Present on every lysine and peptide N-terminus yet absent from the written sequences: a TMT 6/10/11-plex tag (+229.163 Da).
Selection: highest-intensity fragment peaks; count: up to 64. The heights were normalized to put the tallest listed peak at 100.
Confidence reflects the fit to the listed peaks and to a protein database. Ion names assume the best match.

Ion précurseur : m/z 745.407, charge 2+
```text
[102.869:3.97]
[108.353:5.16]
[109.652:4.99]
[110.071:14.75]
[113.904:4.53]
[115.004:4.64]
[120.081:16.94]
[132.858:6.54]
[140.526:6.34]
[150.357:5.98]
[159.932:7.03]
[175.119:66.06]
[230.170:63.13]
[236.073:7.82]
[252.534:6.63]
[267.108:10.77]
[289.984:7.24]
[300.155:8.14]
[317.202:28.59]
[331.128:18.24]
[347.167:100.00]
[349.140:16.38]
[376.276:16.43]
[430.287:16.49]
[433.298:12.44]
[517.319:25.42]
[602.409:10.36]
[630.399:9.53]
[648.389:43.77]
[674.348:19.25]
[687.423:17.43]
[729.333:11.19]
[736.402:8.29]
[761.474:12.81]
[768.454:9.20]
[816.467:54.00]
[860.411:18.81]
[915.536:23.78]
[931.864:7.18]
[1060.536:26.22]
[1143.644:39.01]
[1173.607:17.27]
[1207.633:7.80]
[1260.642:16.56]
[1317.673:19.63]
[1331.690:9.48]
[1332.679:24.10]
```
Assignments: [(175.12, "y1 +R"), (347.17, "y3 +GD"), (674.35, "y6 +VLD"), (860.41, "y8 +GE"), (1060.54, "y10 +SL"), (1173.61, "y11 +L"), (317.20, "b1 +S"), (430.29, "b2 +L"), (517.32, "b3 +S"), (630.40, "b4 +L"), (687.42, "b5 +G"), (816.47, "b6 +E"), (915.54, "b7 +V"), (1143.64, "b9 +LD"), (602.41, "a4"), (736.40, "p-H2O++"), (300.16, "internal-LGE"), (230.17, "intact tag")]
Best hit: SLSLGEVLDGDR [secure, 99%]
Modified residues: only the fixed ones | Molecular formula: C60[13C]4H109N16[15N]O23 | Calculated monoisotopic mass: 1488.7987 Da | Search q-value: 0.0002 | Protein match: Transmembrane 9 superfamily member (TM9SF1, A0A8C0Q6B9) | Protein positions: 76-87

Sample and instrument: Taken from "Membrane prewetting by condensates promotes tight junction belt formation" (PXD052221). The sample comes from Canis lupus familiaris. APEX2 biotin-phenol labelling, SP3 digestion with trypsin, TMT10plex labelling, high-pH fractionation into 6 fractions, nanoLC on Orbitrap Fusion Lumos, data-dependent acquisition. Experimental condition: strain: MDCK-II. The proteins underwent trypsin digestion. MS/MS acquired on Orbitrap Fusion Lumos.